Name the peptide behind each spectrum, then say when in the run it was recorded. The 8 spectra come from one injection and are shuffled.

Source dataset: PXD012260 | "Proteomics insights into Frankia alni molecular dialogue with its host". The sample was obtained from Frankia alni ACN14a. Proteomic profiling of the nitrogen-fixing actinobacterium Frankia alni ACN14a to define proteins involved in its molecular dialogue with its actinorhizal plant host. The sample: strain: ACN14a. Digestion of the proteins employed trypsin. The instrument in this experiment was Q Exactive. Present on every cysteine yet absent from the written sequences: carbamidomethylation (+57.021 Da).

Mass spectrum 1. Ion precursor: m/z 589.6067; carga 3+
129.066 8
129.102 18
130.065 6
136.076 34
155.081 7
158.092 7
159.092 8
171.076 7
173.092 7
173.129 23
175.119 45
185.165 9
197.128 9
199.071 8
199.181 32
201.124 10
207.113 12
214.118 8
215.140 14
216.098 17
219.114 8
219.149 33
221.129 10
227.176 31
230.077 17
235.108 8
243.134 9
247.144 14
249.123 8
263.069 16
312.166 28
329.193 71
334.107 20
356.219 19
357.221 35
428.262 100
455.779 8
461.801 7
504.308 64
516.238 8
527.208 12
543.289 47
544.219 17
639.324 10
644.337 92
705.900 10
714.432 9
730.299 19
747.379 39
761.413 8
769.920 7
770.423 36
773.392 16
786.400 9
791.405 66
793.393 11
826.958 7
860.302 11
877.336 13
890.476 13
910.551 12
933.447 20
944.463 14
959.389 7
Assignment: TNDNVADM(+15.99)VFTDVPGR
How sure: confident
Next best: nothing close
Annotation:
129.066 8 ?
129.102 18 ?
130.065 6 ?
136.076 34 ?
155.081 7 internal PG
158.092 7 y1-NH3
159.092 8 ?
171.076 7 ?
173.092 7 ?
173.129 23 ?
175.119 45 y1
185.165 9 ?
197.128 9 internal VP
199.071 8 b2-NH3
199.181 32 ?
201.124 10 ?
207.113 12 ?
214.118 8 internal NV
215.140 14 ?
216.098 17 b2
219.114 8 ?
219.149 33 internal VF-CO
221.129 10 internal FT-CO
227.176 31 ?
230.077 17 internal ND
235.108 8 ?
243.134 9 ?
247.144 14 internal VF
249.123 8 internal FT
263.069 16 internal DM(+15.99)
312.166 28 y3-NH3
329.193 71 y3
334.107 20 internal ADM(+15.99)
356.219 19 ?
357.221 35 ?
428.262 100 y4
455.779 8 ?
461.801 7 ?
504.308 64 ?
516.238 8 ?
527.208 12 b5-NH3
543.289 47 y5
544.219 17 ?
639.324 10 ?
644.337 92 y6
705.900 10 ?
714.432 9 ?
730.299 19 b7
747.379 39 ?
761.413 8 ?
769.920 7 ?
770.423 36 ?
773.392 16 y7-H2O
786.400 9 ?
791.405 66 y7
793.393 11 ?
826.958 7 ?
860.302 11 b8-NH3
877.336 13 b8
890.476 13 y8
910.551 12 ?
933.447 20 ?
944.463 14 ?
959.389 7 ?
Retention time: 47.6 min

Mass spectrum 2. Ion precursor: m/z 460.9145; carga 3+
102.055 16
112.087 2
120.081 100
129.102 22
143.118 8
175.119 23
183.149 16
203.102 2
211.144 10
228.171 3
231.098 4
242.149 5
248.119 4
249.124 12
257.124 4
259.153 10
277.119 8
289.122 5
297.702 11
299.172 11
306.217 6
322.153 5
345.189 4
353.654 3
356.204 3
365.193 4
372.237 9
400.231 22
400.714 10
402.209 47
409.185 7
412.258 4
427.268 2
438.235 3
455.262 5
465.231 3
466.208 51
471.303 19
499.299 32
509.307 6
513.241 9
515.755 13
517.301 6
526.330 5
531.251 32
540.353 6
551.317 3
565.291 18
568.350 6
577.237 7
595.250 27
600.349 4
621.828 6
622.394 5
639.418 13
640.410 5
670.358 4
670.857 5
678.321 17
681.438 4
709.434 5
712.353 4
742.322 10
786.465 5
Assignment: VKLQGLFEGSM(+15.99)R
How sure: confident
Next best: nothing close
Annotation:
102.055 16 imm(E)
112.087 2 imm(R-NH3)
120.081 100 imm(F)
129.102 22 ?
143.118 8 ?
175.119 23 y1
183.149 16 ?
203.102 2 ?
211.144 10 b2-NH3
228.171 3 b2
231.098 4 ?
242.149 5 ?
248.119 4 ?
249.124 12 ?
257.124 4 ?
259.153 10 ?
277.119 8 ?
289.122 5 y5-H2O++
297.702 11 ?
299.172 11 internal LQG
306.217 6 ?
322.153 5 y2
345.189 4 y3-CH4SO
353.654 3 ?
356.204 3 ?
365.193 4 ?
372.237 9 ?
400.231 22 ?
400.714 10 ?
402.209 47 y4-CH4SO
409.185 7 y3
412.258 4 internal LQGL
427.268 2 internal KLQG
438.235 3 ?
455.262 5 ?
465.231 3 ?
466.208 51 y4
471.303 19 ?
499.299 32 ?
509.307 6 b5-NH3
513.241 9 ?
515.755 13 ?
517.301 6 ?
526.330 5 b5
531.251 32 y5-CH4SO
540.353 6 ?
551.317 3 ?
565.291 18 ?
568.350 6 ?
577.237 7 y5-H2O
595.250 27 y5
600.349 4 ?
621.828 6 ?
622.394 5 b6-NH3
639.418 13 b6
640.410 5 ?
670.358 4 ?
670.857 5 ?
678.321 17 y6-CH4SO
681.438 4 ?
709.434 5 ?
712.353 4 ?
742.322 10 y6
786.465 5 ?
Retention time: 37.2 min

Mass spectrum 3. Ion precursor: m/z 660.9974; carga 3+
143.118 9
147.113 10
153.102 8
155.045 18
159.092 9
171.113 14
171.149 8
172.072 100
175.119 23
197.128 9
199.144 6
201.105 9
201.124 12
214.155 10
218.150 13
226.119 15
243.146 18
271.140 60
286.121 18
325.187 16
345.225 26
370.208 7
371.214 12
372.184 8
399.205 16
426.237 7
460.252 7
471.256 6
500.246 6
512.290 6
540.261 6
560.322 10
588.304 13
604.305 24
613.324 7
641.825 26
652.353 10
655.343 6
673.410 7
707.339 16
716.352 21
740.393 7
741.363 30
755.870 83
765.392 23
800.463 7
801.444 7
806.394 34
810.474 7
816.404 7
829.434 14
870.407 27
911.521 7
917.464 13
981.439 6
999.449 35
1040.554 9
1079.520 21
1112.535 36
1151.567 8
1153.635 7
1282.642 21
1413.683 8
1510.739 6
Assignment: GNVVTPMGLLEEHGSDAVR
How sure: confident
Next best: nothing close
Annotation:
143.118 9 internal GL-CO
147.113 10 ?
153.102 8 ?
155.045 18 b2-NH3
159.092 9 ?
171.113 14 internal GL
171.149 8 internal VV-CO
172.072 100 b2
175.119 23 y1
197.128 9 ?
199.144 6 internal VV
201.105 9 ?
201.124 12 internal VT
214.155 10 ?
218.150 13 ?
226.119 15 ?
243.146 18 a3
271.140 60 b3
286.121 18 internal PMG
325.187 16 ?
345.225 26 y3
370.208 7 b4
371.214 12 ?
372.184 8 ?
399.205 16 internal PMGL
426.237 7 ?
460.252 7 y4
471.256 6 b5
500.246 6 ?
512.290 6 internal PMGLL
540.261 6 ?
560.322 10 ?
588.304 13 ?
604.305 24 y6
613.324 7 ?
641.825 26 y12++
652.353 10 ?
655.343 6 ?
673.410 7 ?
707.339 16 y13++
716.352 21 ?
740.393 7 ?
741.363 30 y7
755.870 83 y14++
765.392 23 ?
800.463 7 ?
801.444 7 ?
806.394 34 y15++
810.474 7 ?
816.404 7 ?
829.434 14 ?
870.407 27 y8
911.521 7 ?
917.464 13 ?
981.439 6 y9-H2O
999.449 35 y9
1040.554 9 ?
1079.520 21 ?
1112.535 36 y10
1151.567 8 ?
1153.635 7 ?
1282.642 21 y12
1413.683 8 y13
1510.739 6 y14
Probably co-isolated: RM(+15.99)NIGQILETHLGWVAK (3+, m/z 661.36): y1 = 147.11, y2 = 218.15, y5 = 560.32, b6 = 716.35, b7 = 829.43, y9 = 1040.55, y10 = 1153.64
Retention time: 49.7 min

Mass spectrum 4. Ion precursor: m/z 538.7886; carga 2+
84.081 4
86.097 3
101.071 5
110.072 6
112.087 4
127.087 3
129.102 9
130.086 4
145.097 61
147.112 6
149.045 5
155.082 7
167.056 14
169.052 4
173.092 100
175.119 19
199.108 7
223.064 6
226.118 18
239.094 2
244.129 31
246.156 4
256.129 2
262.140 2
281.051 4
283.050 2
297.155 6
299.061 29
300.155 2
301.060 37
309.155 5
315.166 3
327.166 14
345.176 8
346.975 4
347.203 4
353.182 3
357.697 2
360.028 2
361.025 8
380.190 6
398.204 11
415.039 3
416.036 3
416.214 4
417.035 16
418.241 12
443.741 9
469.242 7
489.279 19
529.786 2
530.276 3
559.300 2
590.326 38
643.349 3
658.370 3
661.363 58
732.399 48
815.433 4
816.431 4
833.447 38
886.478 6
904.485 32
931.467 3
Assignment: TAATAATAATAR
How sure: confident
Next best: nothing close
Annotation:
84.081 4 ?
86.097 3 ?
101.071 5 ?
110.072 6 ?
112.087 4 imm(R-NH3)
127.087 3 ?
129.102 9 ?
130.086 4 ?
145.097 61 a2
147.112 6 ?
149.045 5 ?
155.082 7 b2-H2O
167.056 14 ?
169.052 4 ?
173.092 100 b2
175.119 19 y1
199.108 7 ?
223.064 6 ?
226.118 18 b3-H2O
239.094 2 ?
244.129 31 b3
246.156 4 y2
256.129 2 ?
262.140 2 ?
281.051 4 ?
283.050 2 ?
297.155 6 ?
299.061 29 ?
300.155 2 ?
301.060 37 ?
309.155 5 ?
315.166 3 internal AATA
327.166 14 b4-H2O
345.176 8 b4
346.975 4 ?
347.203 4 y3
353.182 3 ?
357.697 2 y8-H2O++
360.028 2 ?
361.025 8 ?
380.190 6 ?
398.204 11 b5-H2O
415.039 3 ?
416.036 3 ?
416.214 4 b5
417.035 16 ?
418.241 12 y4
443.741 9 y10-H2O++
469.242 7 b6-H2O
489.279 19 y5
529.786 2 p-H2O++
530.276 3 p-NH3++
559.300 2 ?
590.326 38 y6
643.349 3 y7-H2O
658.370 3 ?
661.363 58 y7
732.399 48 y8
815.433 4 y9-H2O
816.431 4 y9-H2O isotope
833.447 38 y9
886.478 6 y10-H2O
904.485 32 y10
931.467 3 ?
Retention time: 13.9 min

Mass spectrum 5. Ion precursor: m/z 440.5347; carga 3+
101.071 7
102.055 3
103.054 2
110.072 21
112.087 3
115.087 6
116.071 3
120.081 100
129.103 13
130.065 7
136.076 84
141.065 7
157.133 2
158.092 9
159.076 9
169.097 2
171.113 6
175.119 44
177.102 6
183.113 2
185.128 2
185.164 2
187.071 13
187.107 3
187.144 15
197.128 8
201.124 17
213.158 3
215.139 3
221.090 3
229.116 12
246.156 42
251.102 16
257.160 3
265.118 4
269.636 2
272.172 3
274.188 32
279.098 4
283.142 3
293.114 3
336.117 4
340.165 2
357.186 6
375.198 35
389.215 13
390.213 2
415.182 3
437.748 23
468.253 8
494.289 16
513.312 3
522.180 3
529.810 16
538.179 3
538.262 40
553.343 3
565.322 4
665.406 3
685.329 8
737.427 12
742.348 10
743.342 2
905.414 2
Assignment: ADIDYGFYEAR
How sure: confident
Next best: nothing close
Annotation:
101.071 7 ?
102.055 3 imm(E)
103.054 2 ?
110.072 21 ?
112.087 3 imm(R-NH3)
115.087 6 ?
116.071 3 ?
120.081 100 imm(F)
129.103 13 ?
130.065 7 ?
136.076 84 imm(Y)
141.065 7 ?
157.133 2 ?
158.092 9 y1-NH3
159.076 9 a2
169.097 2 ?
171.113 6 ?
175.119 44 y1
177.102 6 ?
183.113 2 ?
185.128 2 ?
185.164 2 ?
187.071 13 b2
187.107 3 ?
187.144 15 ?
197.128 8 ?
201.124 17 internal DI-CO
213.158 3 ?
215.139 3 ?
221.090 3 internal YG
229.116 12 internal DI
246.156 42 y2
251.102 16 internal DY-CO
257.160 3 ?
265.118 4 internal YE-CO
269.636 2 y4++
272.172 3 ?
274.188 32 ?
279.098 4 internal DY
283.142 3 ?
293.114 3 internal YE
336.117 4 internal DYG
340.165 2 ?
357.186 6 y3-H2O
375.198 35 y3
389.215 13 ?
390.213 2 ?
415.182 3 b4
437.748 23 ?
468.253 8 ?
494.289 16 ?
513.312 3 ?
522.180 3 ?
529.810 16 ?
538.179 3 ?
538.262 40 y4
553.343 3 ?
565.322 4 ?
665.406 3 ?
685.329 8 y5
737.427 12 ?
742.348 10 y6
743.342 2 ?
905.414 2 y7
Retention time: 45.2 min

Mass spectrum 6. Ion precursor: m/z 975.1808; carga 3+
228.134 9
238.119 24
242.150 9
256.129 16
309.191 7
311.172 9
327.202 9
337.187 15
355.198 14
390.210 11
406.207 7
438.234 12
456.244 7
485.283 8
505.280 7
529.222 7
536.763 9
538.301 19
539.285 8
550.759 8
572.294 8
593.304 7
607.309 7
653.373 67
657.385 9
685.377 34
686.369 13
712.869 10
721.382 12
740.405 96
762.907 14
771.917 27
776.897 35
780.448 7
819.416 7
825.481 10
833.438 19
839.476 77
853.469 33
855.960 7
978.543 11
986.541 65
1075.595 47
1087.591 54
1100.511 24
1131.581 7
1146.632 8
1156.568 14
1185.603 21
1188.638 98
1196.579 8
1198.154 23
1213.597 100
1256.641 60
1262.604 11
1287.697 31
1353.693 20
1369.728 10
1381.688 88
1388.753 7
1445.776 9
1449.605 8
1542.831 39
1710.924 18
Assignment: INGEDPGRNFLPAPGTVTTFVSPAGPGVR
How sure: probable
Next best: nothing close
Annotation:
228.134 9 b2
238.119 24 internal PGT-H2O
242.150 9 ?
256.129 16 internal PGT
309.191 7 ?
311.172 9 internal GPGV
327.202 9 ?
337.187 15 ?
355.198 14 internal PGTV
390.210 11 ?
406.207 7 ?
438.234 12 ?
456.244 7 internal PGTVT
485.283 8 y5
505.280 7 ?
529.222 7 b5
536.763 9 ?
538.301 19 ?
539.285 8 ?
550.759 8 b10++
572.294 8 internal PGRNF
593.304 7 ?
607.309 7 ?
653.373 67 y7
657.385 9 ?
685.377 34 internal PGRNFL
686.369 13 y14-NH3++
712.869 10 ?
721.382 12 ?
740.405 96 y8
762.907 14 y16-H2O++
771.917 27 y16++
776.897 35 ?
780.448 7 ?
819.416 7 ?
825.481 10 ?
833.438 19 ?
839.476 77 y9
853.469 33 ?
855.960 7 y18++
978.543 11 ?
986.541 65 y10
1075.595 47 ?
1087.591 54 y11
1100.511 24 b10
1131.581 7 ?
1146.632 8 ?
1156.568 14 ?
1185.603 21 a11
1188.638 98 y12
1196.579 8 b11-NH3
1198.154 23 y24++
1213.597 100 b11
1256.641 60 ?
1262.604 11 ?
1287.697 31 y13
1353.693 20 a13
1369.728 10 ?
1381.688 88 b13
1388.753 7 y14
1445.776 9 y15
1449.605 8 ?
1542.831 39 y16
1710.924 18 y18
Retention time: 53.5 min

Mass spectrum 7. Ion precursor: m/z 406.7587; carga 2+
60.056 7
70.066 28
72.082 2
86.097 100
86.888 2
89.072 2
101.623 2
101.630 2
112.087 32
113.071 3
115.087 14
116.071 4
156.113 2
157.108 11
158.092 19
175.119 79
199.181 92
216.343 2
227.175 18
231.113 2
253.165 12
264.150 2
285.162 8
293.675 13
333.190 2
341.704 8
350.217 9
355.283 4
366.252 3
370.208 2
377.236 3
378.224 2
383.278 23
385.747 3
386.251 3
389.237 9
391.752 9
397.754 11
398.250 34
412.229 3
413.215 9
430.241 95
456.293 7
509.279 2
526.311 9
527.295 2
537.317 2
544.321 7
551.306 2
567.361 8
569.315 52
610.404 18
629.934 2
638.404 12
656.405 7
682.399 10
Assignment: LIRPSAR
How sure: confident
Next best: nothing close
Annotation:
60.056 7 ?
70.066 28 imm(P)
72.082 2 ?
86.097 100 imm(L/I)
86.888 2 ?
89.072 2 ?
101.623 2 ?
101.630 2 ?
112.087 32 imm(R-NH3)
113.071 3 ?
115.087 14 ?
116.071 4 ?
156.113 2 ?
157.108 11 y1-H2O
158.092 19 y1-NH3
175.119 79 y1
199.181 92 a2
216.343 2 ?
227.175 18 b2
231.113 2 ?
253.165 12 ?
264.150 2 ?
285.162 8 y5-NH3++
293.675 13 y5++
333.190 2 y3
341.704 8 y6-NH3++
350.217 9 y6++
355.283 4 a3
366.252 3 b3-NH3
370.208 2 ?
377.236 3 ?
378.224 2 ?
383.278 23 b3
385.747 3 ?
386.251 3 ?
389.237 9 ?
391.752 9 ?
397.754 11 p-H2O++
398.250 34 p-NH3++
412.229 3 y4-H2O
413.215 9 y4-NH3
430.241 95 y4
456.293 7 ?
509.279 2 ?
526.311 9 ?
527.295 2 ?
537.317 2 ?
544.321 7 ?
551.306 2 ?
567.361 8 b5
569.315 52 y5-NH3
610.404 18 a6
629.934 2 ?
638.404 12 b6
656.405 7 ?
682.399 10 y6-NH3
Retention time: 11.8 min

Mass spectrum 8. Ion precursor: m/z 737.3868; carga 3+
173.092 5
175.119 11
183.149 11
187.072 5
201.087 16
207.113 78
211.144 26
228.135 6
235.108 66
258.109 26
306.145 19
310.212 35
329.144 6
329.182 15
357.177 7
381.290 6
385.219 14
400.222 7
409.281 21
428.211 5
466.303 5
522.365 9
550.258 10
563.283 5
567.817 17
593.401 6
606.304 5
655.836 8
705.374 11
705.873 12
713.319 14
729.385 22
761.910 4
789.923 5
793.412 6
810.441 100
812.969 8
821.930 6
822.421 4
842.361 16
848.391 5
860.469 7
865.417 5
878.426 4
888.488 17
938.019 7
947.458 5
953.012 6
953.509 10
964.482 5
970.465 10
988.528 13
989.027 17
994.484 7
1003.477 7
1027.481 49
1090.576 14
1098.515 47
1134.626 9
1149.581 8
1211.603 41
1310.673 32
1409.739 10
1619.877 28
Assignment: YAAEGVPLVVLAGKEYGSGSSR
How sure: confident
Next best: nothing close
Annotation:
173.092 5 internal AE-CO
175.119 11 y1
183.149 11 internal PL-CO
187.072 5 internal EG
201.087 16 internal AE
207.113 78 a2
211.144 26 internal PL
228.135 6 ?
235.108 66 b2
258.109 26 ?
306.145 19 b3
310.212 35 internal VPL
329.144 6 internal AAEG
329.182 15 ?
357.177 7 internal AEGV
381.290 6 ?
385.219 14 ?
400.222 7 ?
409.281 21 internal VPLV
428.211 5 ?
466.303 5 ?
522.365 9 internal PLVVL
550.258 10 y6
563.283 5 ?
567.817 17 ?
593.401 6 internal PLVVLA
606.304 5 y12++
655.836 8 y13++
705.374 11 y14++
705.873 12 y14++ isotope
713.319 14 y7
729.385 22 ?
761.910 4 y15++
789.923 5 ?
793.412 6 ?
810.441 100 y16++
812.969 8 ?
821.930 6 ?
822.421 4 ?
842.361 16 y8
848.391 5 ?
860.469 7 ?
865.417 5 ?
878.426 4 ?
888.488 17 y18++
938.019 7 ?
947.458 5 ?
953.012 6 y19++
953.509 10 y19++ isotope
964.482 5 ?
970.465 10 y9
988.528 13 y20++
989.027 17 y20++ isotope
994.484 7 ?
1003.477 7 ?
1027.481 49 y10
1090.576 14 ?
1098.515 47 y11
1134.626 9 ?
1149.581 8 ?
1211.603 41 y12
1310.673 32 y13
1409.739 10 y14
1619.877 28 y16
Probably co-isolated: QEGNHTVVVVGGEIDVYTAPK (3+, m/z 738.05): b2 = 258.11, y7 = 793.41, b8 = 865.42, b9 = 964.48, y11 = 1149.58
Retention time: 50.5 min